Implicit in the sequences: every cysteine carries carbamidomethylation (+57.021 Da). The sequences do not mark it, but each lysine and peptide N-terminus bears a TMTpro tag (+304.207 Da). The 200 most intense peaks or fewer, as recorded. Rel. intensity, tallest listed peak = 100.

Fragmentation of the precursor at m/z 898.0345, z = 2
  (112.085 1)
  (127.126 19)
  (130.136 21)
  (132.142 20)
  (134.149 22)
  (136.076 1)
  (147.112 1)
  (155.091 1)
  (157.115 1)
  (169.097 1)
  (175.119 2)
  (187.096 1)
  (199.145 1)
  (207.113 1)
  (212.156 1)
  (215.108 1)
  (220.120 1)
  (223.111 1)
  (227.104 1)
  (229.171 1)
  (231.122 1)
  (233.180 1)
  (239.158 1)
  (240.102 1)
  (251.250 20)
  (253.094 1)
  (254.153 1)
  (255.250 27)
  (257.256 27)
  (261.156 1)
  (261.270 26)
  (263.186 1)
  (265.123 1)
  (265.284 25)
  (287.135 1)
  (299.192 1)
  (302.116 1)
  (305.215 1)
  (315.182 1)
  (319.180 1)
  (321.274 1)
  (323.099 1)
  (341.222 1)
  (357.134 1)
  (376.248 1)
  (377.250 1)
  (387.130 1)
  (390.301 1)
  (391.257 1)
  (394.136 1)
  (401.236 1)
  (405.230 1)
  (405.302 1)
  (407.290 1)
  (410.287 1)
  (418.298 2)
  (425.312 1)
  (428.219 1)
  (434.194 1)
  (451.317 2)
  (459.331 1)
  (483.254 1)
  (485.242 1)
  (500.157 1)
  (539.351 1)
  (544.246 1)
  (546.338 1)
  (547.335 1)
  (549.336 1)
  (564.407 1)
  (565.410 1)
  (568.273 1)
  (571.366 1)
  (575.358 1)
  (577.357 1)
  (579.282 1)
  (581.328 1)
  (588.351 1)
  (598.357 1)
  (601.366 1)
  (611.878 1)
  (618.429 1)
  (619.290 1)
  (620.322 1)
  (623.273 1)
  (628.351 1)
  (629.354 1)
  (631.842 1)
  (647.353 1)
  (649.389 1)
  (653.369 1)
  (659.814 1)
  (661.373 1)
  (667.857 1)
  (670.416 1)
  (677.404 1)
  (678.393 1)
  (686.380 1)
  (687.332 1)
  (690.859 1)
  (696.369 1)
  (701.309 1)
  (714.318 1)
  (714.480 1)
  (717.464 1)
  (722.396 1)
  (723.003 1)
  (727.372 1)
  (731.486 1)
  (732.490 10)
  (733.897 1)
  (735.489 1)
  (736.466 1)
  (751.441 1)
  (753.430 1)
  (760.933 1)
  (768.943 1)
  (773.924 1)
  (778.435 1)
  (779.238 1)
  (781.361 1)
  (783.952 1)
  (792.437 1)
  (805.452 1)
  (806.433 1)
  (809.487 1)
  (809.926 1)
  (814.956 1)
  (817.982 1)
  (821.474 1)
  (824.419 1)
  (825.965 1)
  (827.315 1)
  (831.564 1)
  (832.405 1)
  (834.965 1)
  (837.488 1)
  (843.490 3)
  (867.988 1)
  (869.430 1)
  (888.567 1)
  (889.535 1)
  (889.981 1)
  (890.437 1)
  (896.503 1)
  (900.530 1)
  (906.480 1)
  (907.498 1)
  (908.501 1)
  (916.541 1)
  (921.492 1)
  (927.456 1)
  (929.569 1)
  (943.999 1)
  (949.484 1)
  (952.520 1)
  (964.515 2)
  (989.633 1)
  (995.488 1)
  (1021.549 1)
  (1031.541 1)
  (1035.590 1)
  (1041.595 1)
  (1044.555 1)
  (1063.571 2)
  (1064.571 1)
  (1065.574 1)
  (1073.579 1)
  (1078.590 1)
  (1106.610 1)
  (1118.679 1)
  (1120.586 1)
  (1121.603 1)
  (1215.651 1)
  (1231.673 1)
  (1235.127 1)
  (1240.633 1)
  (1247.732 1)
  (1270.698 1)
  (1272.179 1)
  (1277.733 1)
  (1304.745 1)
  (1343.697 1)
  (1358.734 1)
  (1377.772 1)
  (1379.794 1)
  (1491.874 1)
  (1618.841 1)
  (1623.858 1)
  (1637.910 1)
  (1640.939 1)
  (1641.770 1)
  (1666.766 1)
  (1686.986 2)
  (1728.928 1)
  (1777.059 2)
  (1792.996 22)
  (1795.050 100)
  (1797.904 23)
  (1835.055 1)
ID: IMQETGVPALK (high)
Calculated mass: 1794.0570 Da
Cleavages seen: 9 of 10
Measured neutral mass: 1794.054 Da
Assignments: 1795.050: parent, 134.149: reporter ion, 130.136: reporter ion, 132.142: reporter ion, 127.126: reporter ion, 732.490: y(4), 1063.571: b(7), 964.515: b(6), 418.298: b(1), 451.317: y(1), 888.567: y(6), 989.633: y(7), 677.404: b(3), 549.336: b(2), 390.301: a(1), 907.498: b(5), 649.389: a(3), 564.407: y(2), 1377.772: y(10), 1064.571: b(7) M+1, 1118.679: y(8), 831.564: y(5), 1231.673: b(9), 305.215: tag ion, 565.410: y(2) M+1, 908.501: b(5) M+1, 806.433: b(4), 714.480: y(4)-H2O, 1065.574: b(7) M+2

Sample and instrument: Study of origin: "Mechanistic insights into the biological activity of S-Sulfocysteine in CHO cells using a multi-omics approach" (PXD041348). Sample from Cricetulus griseus. Recorded for this sample: run type: fraction series; strain: CHO-K1 GS; material: cells; extract: tryptic peptides, high pH reversed-phase fraction; fraction: fraction 3. Protease used: trypsin. Analysis was carried out on timsTOF Pro.